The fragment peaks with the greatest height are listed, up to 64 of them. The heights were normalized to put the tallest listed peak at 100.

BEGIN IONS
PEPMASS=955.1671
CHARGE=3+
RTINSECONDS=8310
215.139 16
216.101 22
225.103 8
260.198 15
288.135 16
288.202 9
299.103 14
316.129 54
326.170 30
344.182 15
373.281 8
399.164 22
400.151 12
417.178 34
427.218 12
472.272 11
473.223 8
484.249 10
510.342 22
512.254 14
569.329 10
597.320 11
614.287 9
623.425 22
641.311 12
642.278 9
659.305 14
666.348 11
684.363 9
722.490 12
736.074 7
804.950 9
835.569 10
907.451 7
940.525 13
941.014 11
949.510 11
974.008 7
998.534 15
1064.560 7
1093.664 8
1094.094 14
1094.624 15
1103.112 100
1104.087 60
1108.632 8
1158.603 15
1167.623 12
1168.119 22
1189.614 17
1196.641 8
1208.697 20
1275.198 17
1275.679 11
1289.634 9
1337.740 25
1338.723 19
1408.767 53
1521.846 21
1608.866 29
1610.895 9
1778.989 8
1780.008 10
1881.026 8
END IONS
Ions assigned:
215.139: int TL
260.198: y2
288.135: a2
316.129: b2
326.170: int PLD
344.182: int ETL
373.281: y3
399.164: b3-H2O
417.178: b3
427.218: int PLDT
473.223: int ETLE
510.342: y4
512.254: b4-H2O
623.425: y5
659.305: b5
722.490: y6
804.950: y14++
835.569: y7
940.525: y17++
949.510: precursor-NH3+++
1093.664: y9
1094.094: y20-H2O++
1103.112: y20++
1158.603: y21-H2O++
1167.623: y21++
1168.119: y21++ 13C
1208.697: y10
1337.740: y11
1408.767: y12
1521.846: y13
1608.866: y14
1778.989: y16
1780.008: y16 13C
Best match: WETLEPLDTGLSLAEDEELVLHLLK
Estimated confidence: 99%
Lower-ranked matches: none
Mods: none | Elemental formula: C130H207N29O43 | Monoisotopic mass: 2862.4903 Da | Mass error: -3.8 ppm | Backbone bonds with an ion: 18 of 24 | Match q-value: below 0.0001 | Neutral mass: 2862.479 Da

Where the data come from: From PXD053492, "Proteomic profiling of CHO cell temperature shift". Sample species: Cricetulus griseus. Sample details: strain: CHO-K1 (monoclonal antibody producing); material: cells; medium: SFM-II; treatment: 37 °C (no shift). Enzyme: trypsin. Recorded with HCD fragmentation (instrument: Orbitrap Eclipse).